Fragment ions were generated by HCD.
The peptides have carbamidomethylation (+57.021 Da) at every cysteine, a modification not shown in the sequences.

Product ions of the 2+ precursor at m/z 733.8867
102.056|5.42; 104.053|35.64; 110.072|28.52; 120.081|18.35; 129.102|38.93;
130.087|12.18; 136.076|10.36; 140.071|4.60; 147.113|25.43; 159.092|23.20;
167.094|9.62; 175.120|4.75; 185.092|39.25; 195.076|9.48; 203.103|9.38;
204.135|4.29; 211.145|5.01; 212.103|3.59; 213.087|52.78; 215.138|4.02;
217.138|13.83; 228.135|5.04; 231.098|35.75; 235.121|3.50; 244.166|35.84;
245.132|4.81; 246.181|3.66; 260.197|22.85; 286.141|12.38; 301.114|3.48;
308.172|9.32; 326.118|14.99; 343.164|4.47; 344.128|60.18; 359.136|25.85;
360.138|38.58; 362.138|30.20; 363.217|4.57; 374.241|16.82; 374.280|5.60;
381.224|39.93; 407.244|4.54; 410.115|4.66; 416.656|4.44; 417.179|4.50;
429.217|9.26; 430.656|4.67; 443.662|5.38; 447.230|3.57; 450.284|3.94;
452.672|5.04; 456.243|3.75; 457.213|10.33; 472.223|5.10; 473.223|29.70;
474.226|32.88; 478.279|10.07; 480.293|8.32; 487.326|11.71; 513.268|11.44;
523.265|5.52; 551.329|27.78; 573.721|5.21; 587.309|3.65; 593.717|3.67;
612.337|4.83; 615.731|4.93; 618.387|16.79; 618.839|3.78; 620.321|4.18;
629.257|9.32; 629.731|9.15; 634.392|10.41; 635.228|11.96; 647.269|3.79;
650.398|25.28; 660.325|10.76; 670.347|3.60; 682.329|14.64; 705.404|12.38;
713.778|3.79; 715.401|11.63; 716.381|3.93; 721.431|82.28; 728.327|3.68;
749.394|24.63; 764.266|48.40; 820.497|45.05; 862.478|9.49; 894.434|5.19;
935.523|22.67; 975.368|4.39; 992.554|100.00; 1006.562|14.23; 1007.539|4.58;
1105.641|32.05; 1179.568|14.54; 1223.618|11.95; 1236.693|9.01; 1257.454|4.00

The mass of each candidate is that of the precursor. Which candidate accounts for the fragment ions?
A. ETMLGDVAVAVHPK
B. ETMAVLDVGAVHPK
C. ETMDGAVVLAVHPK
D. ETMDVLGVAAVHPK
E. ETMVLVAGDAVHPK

Which one? A, ETMLGDVAVAVHPK. Counting the matched b and y ions gives 16 for A, 12 for B, 11 for C, 12 for D and 12 for E.

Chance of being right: 99%
Matched peaks:
| m/z | ion |
|---|---|
| 992.554 | y_10 |
| 721.431 | y_7 |
| 344.128 | b_3-H2O |
| 213.087 | b_2-H2O |
| 820.497 | y_8 |
| 381.224 | y_3 |
| 129.102 | y_1-H2O |
| 244.166 | y_2 |
| 231.098 | b_2 |
| 104.053 | immonium M |
| 1105.641 | y_11 |
| 362.138 | b_3 |
| 110.072 | immonium H |
| 551.329 | y_5 |
| 147.113 | y_1 |
| 650.398 | y_6 |
| 935.523 | y_9 |
| 217.138 | internal ML-CO |
| 286.141 | internal LGD |
| 130.087 | y_1-NH3 |
| 1223.618 | b_12 |
| 457.213 | b_4-H2O |
| 203.103 | a_2 |
| 308.172 | internal AVH |
| 629.257 | b_6-H2O |
| 480.293 | y_4 |
| 102.056 | a_1 |
| 245.132 | internal ML |
| 363.217 | y_3-H2O |
| 407.244 | internal VAVH |
| 417.179 | internal MLGD |
| 647.269 | b_6 |
| 618.839 | y_12^2 |
| 728.327 | b_7-H2O |
| 235.121 | internal HP |